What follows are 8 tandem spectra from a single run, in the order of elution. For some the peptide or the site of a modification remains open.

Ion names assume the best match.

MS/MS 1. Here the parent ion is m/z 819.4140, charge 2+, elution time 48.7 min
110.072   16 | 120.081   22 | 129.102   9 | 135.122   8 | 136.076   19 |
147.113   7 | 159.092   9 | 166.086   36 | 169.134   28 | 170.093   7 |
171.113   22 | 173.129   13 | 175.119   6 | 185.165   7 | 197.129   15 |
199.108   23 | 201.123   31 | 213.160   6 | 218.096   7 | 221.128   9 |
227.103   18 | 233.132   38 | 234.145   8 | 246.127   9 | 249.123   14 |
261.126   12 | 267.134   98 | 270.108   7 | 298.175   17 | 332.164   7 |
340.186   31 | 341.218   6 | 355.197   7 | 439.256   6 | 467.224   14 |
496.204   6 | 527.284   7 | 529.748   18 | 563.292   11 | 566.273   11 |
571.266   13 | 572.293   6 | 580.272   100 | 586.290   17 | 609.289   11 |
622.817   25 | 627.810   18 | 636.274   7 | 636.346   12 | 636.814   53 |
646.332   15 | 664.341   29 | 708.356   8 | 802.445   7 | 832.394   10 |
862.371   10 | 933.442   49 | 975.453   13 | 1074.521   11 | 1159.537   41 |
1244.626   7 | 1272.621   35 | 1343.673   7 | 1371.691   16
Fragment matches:
* 166.086 = y1+
* 267.134 = y2+
* 199.108 = b2+
* 298.175 = b3+
* 355.197 = b4+
* 527.284 = b6+
* 664.341 = b7+
* 933.442 = b10+
* 467.224 = b10++
* 1159.537 = b12+
* 580.272 = b12++
* 1272.621 = b13+
* 636.814 = b13++
* 1371.691 = b14+
* 249.123 = y2-H2O+
* 646.332 = b7-H2O+
* 571.266 = b12-H2O++
* 627.810 = b13-H2O++
* 171.113 = a2+
* 636.346 = a7+
* 1244.626 = a13+
* 169.134 = int. PV-CO
* 173.129 = int. VT-CO
* 185.165 = int. LV-CO
* 197.129 = int. PV
* 201.123 = int. VT
* 213.160 = int. LV
* 227.103 = int. PE
* 270.108 = int. PGD
* 340.186 = int. PEL
* 439.256 = int. PELV
* 496.204 = int. PGDPE
* 563.292 = int. PVGTAH
* 609.289 = int. PGDPEL
* 110.072 = Imm-H
* 120.081 = Imm-F
Interpretation: TPVGTAHPGDPELVTF (near certain, 99%)
Matched intensity: 73%; Source protein: Collagen alpha-1(XV) chain (Col15a1, O35206)

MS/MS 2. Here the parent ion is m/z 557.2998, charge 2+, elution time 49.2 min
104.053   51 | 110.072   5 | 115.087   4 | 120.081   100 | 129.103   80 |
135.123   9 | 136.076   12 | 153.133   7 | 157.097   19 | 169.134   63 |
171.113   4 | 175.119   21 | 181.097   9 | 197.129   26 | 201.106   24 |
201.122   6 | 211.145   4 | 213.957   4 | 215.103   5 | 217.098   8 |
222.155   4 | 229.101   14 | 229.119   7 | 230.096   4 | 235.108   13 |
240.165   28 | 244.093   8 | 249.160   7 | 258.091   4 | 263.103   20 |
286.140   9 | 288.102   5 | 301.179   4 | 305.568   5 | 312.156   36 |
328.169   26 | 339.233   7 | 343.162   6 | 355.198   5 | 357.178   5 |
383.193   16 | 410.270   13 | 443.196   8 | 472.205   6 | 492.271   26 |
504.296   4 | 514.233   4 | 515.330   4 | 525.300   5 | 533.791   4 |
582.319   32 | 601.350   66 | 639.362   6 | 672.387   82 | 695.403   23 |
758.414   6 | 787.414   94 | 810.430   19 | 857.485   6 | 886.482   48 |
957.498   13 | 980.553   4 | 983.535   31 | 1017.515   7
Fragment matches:
* 153.133 = y1+
* 240.165 = y2+
* 339.233 = y3+
* 410.270 = y4+
* 525.300 = y5+
* 582.319 = y6+
* 695.403 = y7+
* 810.430 = y8+
* 957.498 = y9+
* 157.097 = b2+
* 135.123 = y1-H2O+
* 222.155 = y2-H2O+
* 129.103 = a2+
* 244.093 = int. GDA
* 286.140 = int. DLG
* 343.162 = int. GDAV
* 357.178 = int. LGDA
* 120.081 = Imm-F
Interpretation: GVFDLGDAVSK(+6) (near certain, 99%)
Matched intensity: 32%; Source protein: Complement C4-B (C4b, P01029)

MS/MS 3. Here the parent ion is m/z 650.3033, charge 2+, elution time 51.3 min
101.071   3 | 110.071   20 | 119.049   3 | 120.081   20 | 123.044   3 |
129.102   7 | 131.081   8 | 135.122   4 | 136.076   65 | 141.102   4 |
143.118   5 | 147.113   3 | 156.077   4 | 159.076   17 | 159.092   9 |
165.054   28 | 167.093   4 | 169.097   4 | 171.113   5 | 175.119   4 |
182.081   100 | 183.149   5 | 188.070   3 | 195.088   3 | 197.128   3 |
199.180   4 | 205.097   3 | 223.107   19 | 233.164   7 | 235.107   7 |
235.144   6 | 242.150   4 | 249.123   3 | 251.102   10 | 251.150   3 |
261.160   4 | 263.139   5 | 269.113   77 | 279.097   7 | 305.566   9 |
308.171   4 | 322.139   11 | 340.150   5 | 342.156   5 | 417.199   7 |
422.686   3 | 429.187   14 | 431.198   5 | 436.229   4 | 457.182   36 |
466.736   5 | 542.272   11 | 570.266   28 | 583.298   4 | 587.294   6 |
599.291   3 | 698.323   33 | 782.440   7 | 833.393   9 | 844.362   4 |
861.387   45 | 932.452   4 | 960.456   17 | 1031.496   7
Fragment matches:
* 182.081 = y1+
* 269.113 = y2+
* 340.150 = y3+
* 457.182 = b4+
* 570.266 = b5+
* 698.323 = b6+
* 861.387 = b7+
* 431.198 = b7++
* 960.456 = b8+
* 1031.496 = b9+
* 251.102 = y2-H2O+
* 322.139 = y3-H2O+
* 844.362 = b7-NH3+
* 422.686 = b7-NH3++
* 235.107 = a2+
* 429.187 = a4+
* 542.272 = a5+
* 833.393 = a7+
* 131.081 = int. AS-CO
* 143.118 = int. VA-CO
* 159.076 = int. AS
* 167.093 = int. GH-CO
* 171.113 = int. VA
* 195.088 = int. GH
* 205.097 = int. FG
* 235.144 = int. YV-CO
* 242.150 = int. IQ
* 251.150 = int. HI
* 263.139 = int. YV
* 308.171 = int. GHI
* 342.156 = int. FGH
* 436.229 = int. GHIQ
* 101.071 = Imm-Q
* 110.071 = Imm-H
* 120.081 = Imm-F
* 136.076 = Imm-Y
Interpretation: DFGHIQYVASY (near certain, 99%)
Matched intensity: 78%; Source protein: Lactadherin (Mfge8, P21956)

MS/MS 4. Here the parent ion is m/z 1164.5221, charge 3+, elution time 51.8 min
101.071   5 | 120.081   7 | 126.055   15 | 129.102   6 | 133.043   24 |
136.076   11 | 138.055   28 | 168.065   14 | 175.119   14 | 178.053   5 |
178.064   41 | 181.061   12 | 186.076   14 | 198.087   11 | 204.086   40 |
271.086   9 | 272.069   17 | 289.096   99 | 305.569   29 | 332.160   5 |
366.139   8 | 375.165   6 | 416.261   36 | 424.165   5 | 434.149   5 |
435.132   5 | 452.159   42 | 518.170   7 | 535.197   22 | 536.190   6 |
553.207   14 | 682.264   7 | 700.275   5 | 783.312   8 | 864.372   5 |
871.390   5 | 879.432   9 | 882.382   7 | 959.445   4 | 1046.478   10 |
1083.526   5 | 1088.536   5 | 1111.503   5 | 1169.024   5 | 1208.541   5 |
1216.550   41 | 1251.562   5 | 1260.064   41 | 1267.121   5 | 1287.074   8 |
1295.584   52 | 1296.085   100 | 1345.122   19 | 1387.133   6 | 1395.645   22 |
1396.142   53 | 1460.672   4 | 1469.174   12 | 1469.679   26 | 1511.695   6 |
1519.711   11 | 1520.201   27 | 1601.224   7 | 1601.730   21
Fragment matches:
* 175.119 = y1+
* 416.261 = y3+
* 879.432 = y15++
* 959.445 = y16++
* 1046.478 = y18++
* 1216.550 = y21++
* 1260.064 = y22++
* 1295.584 = y23++
* 1345.122 = y24++
* 1395.645 = y25++
* 1469.174 = y26++
* 1519.711 = y27++
* 1601.224 = y28++
* 289.096 = b2+
* 452.159 = b3+
* 553.207 = b4+
* 700.275 = b5+
* 1287.074 = y23-NH3++
* 1387.133 = y25-NH3++
* 1460.672 = y26-NH3++
* 271.086 = b2-H2O+
* 272.069 = b2-NH3+
* 434.149 = b3-H2O+
* 435.132 = b3-NH3+
* 535.197 = b4-H2O+
* 682.264 = b5-H2O+
* 783.312 = b6-H2O+
* 882.382 = b7-H2O+
* 133.043 = a1+
* 424.165 = a3+
* 101.071 = Imm-Q
* 120.081 = Imm-F
* 136.076 = Imm-Y
* 1296.085 = y23++ iso1
* 1396.142 = y25++ iso1
* 1469.679 = y26++ iso1
* 1520.201 = y27++ iso1
* 1601.730 = y28++ iso1
Interpretation: C(cam)QYTFTVASPNESSC(cam)PREDQAMSAIQDLQR isolated at M+2 (very likely, 90%)
Matched intensity: 73%

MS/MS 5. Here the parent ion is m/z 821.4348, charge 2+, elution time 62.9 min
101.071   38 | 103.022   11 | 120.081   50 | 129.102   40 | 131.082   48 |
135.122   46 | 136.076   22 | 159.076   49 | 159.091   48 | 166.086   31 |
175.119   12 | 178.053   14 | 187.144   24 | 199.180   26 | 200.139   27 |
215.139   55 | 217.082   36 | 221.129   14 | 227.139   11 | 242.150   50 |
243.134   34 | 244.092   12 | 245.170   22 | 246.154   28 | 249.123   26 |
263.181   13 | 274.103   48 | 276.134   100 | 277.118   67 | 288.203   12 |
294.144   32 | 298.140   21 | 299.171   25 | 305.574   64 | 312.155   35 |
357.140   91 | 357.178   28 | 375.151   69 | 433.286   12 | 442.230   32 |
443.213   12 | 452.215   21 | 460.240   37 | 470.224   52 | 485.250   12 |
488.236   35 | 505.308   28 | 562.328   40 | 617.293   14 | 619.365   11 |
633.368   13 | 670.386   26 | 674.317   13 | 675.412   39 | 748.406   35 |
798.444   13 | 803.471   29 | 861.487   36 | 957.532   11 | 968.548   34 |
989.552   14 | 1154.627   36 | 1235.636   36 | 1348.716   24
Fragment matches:
* 166.086 = y1+
* 294.144 = y2+
* 670.386 = y5+
* 798.444 = y6+
* 968.548 = y8+
* 1154.627 = y9+
* 159.076 = b2+
* 274.103 = b3+
* 375.151 = b4+
* 488.236 = b5+
* 674.317 = b6+
* 1235.636 = b11+
* 1348.716 = b12+
* 276.134 = y2-H2O+
* 277.118 = y2-NH3+
* 357.140 = b4-H2O+
* 470.224 = b5-H2O+
* 131.082 = a2+
* 460.240 = a5+
* 299.171 = int. GIQ
* 433.286 = int. GIQK(+6)
* 485.250 = int. WGIQ
* 505.308 = int. IQK(+6)E
* 101.071 = Imm-Q
* 120.081 = Imm-F
* 159.091 = Imm-W
Interpretation: SADTLWGIQK(+6)ELQF (near certain, 99%)
Matched intensity: 52%; Source protein: L-lactate dehydrogenase A chain (Ldha, P06151)

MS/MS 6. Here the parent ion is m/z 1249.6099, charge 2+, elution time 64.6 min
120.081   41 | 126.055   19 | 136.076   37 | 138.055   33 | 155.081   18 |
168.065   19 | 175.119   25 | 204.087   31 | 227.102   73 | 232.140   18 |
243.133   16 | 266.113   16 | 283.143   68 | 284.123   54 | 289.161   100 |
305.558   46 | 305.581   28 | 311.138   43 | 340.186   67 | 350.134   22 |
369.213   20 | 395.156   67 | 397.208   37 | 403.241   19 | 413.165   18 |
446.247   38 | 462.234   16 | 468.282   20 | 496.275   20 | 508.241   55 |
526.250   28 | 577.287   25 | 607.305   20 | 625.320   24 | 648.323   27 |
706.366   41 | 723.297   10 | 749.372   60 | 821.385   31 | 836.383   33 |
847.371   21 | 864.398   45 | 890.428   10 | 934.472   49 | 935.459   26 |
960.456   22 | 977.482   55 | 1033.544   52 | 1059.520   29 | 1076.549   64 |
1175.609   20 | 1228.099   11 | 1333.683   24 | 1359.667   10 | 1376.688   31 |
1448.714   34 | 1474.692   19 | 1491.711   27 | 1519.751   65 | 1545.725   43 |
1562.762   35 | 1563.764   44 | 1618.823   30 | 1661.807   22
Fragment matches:
* 175.119 = y1+
* 232.140 = y2+
* 289.161 = y3+
* 1376.688 = y13+
* 1491.711 = y14+
* 1562.762 = y15+
* 1661.807 = y16+
* 311.138 = b2+
* 723.297 = b6+
* 836.383 = b7+
* 935.459 = b8+
* 1359.667 = y13-NH3+
* 1474.692 = y14-NH3+
* 1545.725 = y15-NH3+
* 283.143 = a2+
* 266.113 = int. EGP-H2O
* 284.123 = int. EGP
* 340.186 = int. PEL
* 350.134 = int. YEG
* 397.208 = int. GPEL
* 413.165 = int. EGPE
* 625.320 = int. PELVAD
* 120.081 = Imm-F
* 136.076 = Imm-Y
* 1563.764 = y15+ iso1
Interpretation: FYEGPELVADSN(deam)VVLDTAMRGGR isolated at M+1 (very likely, 90%)
Matched intensity: 40%; Source protein: Cartilage oligomeric matrix protein (Comp, Q9R0G6)

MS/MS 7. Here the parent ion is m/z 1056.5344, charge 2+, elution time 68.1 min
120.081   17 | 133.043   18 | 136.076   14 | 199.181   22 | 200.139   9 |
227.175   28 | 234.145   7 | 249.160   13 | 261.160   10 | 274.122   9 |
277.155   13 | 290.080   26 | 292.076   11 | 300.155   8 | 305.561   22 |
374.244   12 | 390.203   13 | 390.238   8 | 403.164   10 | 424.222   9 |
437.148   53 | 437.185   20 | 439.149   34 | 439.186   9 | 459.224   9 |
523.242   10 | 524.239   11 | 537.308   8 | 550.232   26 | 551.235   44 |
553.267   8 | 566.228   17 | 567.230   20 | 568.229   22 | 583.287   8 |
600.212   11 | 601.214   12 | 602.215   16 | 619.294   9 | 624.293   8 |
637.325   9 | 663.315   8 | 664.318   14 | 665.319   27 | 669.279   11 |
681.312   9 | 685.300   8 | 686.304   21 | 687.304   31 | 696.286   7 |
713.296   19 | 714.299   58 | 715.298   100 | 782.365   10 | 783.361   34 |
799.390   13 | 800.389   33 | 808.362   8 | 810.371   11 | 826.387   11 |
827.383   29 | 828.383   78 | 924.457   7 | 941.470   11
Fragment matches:
* 234.145 = y2+
* 583.287 = y4+
* 924.457 = y7+
* 227.175 = b2+
* 808.362 = y6-NH3+
* 199.181 = a2+
* 120.081 = Imm-F
* 136.076 = Imm-Y
Interpretation: ILLDAGFTN(deam)ELVQNYWSK (long shot, 35%) or ILLDAGFTNELVQN(deam)YWSK (long shot, 5%) or something else (toss-up, 60%)
Localization is not certain.

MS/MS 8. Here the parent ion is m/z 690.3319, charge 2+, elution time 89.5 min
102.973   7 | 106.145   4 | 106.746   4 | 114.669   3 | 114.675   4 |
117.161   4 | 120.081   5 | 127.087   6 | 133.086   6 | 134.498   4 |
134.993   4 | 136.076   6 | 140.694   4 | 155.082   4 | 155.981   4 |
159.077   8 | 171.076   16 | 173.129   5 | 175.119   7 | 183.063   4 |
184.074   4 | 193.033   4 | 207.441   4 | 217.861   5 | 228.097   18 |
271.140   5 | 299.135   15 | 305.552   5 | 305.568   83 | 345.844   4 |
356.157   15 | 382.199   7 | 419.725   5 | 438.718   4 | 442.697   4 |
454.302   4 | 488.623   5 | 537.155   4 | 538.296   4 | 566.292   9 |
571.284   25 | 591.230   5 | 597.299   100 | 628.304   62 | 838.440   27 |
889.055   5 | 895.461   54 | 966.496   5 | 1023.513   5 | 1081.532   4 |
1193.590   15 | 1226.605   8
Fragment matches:
* 175.119 = y1+
* 571.284 = y5+
* 628.304 = y6+
* 838.440 = y8+
* 419.725 = y8++
* 895.461 = y9+
* 966.496 = y10+
* 1023.513 = y11+
* 1193.590 = y13+
* 597.299 = y13++
* 159.077 = a2+
* 127.087 = int. GP-CO
* 155.082 = int. GP
* 171.076 = int. P(ox)G
* 228.097 = int. P(ox)GG
* 299.135 = int. P(ox)GGA
* 356.157 = int. P(ox)GGAG
Interpretation: GEP(ox)GGAGPIGPP(ox)GER (likely, 70%) or something else (long shot, 30%)

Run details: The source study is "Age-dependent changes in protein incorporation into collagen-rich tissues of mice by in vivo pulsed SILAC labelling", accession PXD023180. The sample was taken from Mus musculus. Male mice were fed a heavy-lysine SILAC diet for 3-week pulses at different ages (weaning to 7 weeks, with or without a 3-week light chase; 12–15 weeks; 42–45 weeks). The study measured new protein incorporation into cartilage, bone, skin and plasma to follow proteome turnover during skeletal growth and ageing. Sample conditions: treatment: pulsed SILAC heavy lysine diet. The proteins underwent trypsin digestion. Ions fragmented via HCD.